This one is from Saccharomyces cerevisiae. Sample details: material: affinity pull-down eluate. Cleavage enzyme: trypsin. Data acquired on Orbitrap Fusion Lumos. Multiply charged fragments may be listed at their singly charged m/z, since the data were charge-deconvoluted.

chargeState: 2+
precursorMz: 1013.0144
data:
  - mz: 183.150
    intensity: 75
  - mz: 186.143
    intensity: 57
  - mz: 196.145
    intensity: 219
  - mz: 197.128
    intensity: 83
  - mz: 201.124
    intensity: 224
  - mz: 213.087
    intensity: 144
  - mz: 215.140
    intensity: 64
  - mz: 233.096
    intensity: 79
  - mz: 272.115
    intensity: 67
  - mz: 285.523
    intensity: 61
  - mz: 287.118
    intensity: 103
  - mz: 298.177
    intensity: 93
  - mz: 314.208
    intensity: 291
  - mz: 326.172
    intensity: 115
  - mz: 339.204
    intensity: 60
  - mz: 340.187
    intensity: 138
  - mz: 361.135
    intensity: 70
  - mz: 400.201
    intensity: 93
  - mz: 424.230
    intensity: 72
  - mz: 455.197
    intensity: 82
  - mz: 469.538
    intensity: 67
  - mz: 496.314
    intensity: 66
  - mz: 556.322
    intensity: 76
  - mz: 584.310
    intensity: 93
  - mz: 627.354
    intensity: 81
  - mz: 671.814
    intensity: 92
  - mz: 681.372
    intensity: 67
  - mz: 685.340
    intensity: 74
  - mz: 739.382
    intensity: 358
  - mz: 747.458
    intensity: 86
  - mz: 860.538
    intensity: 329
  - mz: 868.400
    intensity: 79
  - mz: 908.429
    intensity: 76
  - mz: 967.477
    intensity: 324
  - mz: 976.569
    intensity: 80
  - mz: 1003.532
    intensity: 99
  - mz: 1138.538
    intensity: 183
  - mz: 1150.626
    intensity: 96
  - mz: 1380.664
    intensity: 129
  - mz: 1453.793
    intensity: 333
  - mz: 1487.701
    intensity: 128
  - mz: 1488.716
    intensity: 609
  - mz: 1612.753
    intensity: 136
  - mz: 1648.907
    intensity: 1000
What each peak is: 739.382 [y6]; 967.477 [y8]; 314.208 [b3]; 201.124 [b2]; 1138.538 [y10]; 340.187 [internal PEL]; 1612.753 [y14]; 1380.664 [y12]; 287.118 [y2]; 584.310 [internal PELLM]; 400.201 [y3]; 455.197 [internal PMPE]; 627.354 [b6-H2O]; 496.314 [b5-H2O]
Best hit: SILVTMLEGNPMPELLMH [almost certain, 99%]
Modified residues: none
Molecular formula: C89H149N21O26S3
Monoisotopic mass: 2024.0145 Da
Mass error: -0.1 ppm
Intensity explained: 34%
Bonds covered: 9 of 17
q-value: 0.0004
Protein match: Coatomer subunit beta (SEC26, P41810)
Protein positions: 46-63
Measured neutral mass: 2024.014 Da
Peptide ends: one end was not made by the enzyme
Residues the ladder does not order: S1-I2, T5-M6, L7-E8, G9-N10, P11-M12, P13-L15, M17-H18